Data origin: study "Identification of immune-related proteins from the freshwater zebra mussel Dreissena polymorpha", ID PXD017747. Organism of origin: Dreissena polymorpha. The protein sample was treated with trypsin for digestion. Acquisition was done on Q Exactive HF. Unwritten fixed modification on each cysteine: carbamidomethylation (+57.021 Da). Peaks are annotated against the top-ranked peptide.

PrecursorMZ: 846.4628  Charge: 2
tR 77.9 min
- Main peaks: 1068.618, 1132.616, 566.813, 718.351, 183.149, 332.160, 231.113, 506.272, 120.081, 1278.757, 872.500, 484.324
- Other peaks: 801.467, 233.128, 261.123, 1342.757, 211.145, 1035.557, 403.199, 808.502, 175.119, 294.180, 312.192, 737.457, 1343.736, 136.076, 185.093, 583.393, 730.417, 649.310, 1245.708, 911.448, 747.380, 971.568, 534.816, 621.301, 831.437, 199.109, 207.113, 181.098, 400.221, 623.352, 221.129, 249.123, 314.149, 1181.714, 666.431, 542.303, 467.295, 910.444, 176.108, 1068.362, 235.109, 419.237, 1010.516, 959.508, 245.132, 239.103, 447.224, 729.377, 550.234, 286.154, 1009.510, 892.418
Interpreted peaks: none
Leading candidate: unassigned
Neutral mass: 1690.911 Da